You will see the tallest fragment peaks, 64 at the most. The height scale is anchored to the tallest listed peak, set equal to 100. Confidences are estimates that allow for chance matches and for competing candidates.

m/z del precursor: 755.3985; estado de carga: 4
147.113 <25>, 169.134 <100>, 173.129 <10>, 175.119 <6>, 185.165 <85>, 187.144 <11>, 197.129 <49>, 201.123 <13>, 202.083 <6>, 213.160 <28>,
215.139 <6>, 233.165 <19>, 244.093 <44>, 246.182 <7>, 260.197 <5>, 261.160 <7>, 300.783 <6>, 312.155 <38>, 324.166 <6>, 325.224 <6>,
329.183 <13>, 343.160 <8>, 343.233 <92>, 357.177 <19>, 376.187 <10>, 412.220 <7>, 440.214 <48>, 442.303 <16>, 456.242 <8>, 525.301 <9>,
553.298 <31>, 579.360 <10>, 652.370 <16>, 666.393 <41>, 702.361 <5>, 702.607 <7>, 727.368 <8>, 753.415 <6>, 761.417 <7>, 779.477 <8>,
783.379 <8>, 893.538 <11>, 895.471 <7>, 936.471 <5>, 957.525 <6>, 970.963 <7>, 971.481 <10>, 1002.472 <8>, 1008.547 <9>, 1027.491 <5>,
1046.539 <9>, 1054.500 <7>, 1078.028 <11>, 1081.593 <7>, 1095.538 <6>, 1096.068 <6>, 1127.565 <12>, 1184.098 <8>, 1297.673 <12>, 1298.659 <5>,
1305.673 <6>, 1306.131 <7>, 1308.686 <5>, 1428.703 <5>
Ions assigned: int. VP-CO = 169.134; y3 = 343.233; a2 = 185.165; int. VP = 197.129; int. PVDQ = 440.214; int. DQ = 244.093; y6 = 666.393; int. PVD = 312.155; int. PVDQI = 553.298; b2 = 213.160; y1 = 147.113; int. DQI = 357.177; b6 = 652.370; y4 = 442.303; int. VT = 201.123; y20^2 = 1127.565; y12 = 1297.673; y19^2 = 1078.028; int. TL-CO = 187.144; int. VT-CO = 173.129; y5 = 579.360; y21^2 = 1184.098; y7 = 779.477; int. VDQI = 456.242; int. VDQ = 343.160; y2 = 246.182; y25^4 13C = 702.607; y10 = 1081.593; y17^2 = 970.963; int. TL = 215.139; y3-H2O = 325.224; int. SHV = 324.166; int. SN = 202.083; y25^4 = 702.361; y13 = 1428.703
Best candidate: LVPVDQIVTLM[Oxidation]LDHMTDTSNISHVPVK
Reliability: leaning
Could also be: LVPVDQIVTLMLDHM[Oxidation]TDTSNISHVPVK (doubtful)
Source protein: Triokinase/FMN cyclase (Tkfc, Q4KLZ6); Protein's organism: Rattus norvegicus

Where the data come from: Sample organism: Rattus norvegicus. Experimental condition: strain: Sprague-Dawley; material: liver; treatment: disulfiram; dose: 100 mg/kg body weight; medium: standard diet; time: 12 weeks. The digest was prepared with trypsin. Acquisition details: instrument Q Exactive, fragmentation HCD.